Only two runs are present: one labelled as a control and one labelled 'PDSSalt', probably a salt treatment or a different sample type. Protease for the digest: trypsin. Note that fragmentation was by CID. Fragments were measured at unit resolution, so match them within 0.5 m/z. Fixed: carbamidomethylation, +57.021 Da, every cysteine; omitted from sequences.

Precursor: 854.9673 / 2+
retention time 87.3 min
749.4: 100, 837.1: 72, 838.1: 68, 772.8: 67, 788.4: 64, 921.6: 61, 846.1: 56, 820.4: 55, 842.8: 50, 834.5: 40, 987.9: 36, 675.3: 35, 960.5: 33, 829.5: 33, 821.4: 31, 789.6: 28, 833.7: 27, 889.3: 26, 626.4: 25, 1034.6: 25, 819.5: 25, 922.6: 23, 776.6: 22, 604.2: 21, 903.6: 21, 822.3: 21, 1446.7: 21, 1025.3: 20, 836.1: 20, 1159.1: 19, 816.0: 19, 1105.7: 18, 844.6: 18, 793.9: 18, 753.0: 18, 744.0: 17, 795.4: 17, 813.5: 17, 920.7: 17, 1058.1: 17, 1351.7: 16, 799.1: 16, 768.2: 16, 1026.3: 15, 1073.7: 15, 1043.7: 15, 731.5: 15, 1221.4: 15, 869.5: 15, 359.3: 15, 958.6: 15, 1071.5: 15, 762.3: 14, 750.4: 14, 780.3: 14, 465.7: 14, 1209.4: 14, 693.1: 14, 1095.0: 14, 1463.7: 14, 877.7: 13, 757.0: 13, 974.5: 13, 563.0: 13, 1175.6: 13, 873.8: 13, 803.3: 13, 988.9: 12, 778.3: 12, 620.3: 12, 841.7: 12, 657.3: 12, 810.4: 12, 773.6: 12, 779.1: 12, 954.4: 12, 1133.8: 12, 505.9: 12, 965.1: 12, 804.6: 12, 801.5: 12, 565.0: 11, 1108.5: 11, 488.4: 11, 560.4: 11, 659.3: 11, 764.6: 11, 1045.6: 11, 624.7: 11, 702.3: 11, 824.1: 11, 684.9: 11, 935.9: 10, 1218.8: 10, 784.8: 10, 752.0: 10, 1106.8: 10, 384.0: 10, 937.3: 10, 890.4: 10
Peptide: LDYVLALTAENFLAR, 99%
Chemical formula: C79H125N19O23
Calculated monoisotopic mass: 1707.9196 Da
Explained intensity: 32%
Bonds covered: 8 of 14
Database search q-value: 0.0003
Precursor neutral mass: 1707.920 Da
Residues whose order the peaks leave open: L1-L5, N11-F12, A14-R15
Fragment ions:
y3 359.3
b5 604.2
y5 620.3
b6-H2O 657.3
b6 675.3
y6 749.4
y6 13C 750.4
b7 788.4
b7 13C 789.6
y7 820.4
y7 13C 821.4
precursor-H2O^2+ 846.1
y8 921.6
y8 13C 922.6
b9 960.5
y9 1034.6
b10-H2O 1071.5
y10 1105.7
y10 13C 1106.8
b13-NH3 1446.7
b13 1463.7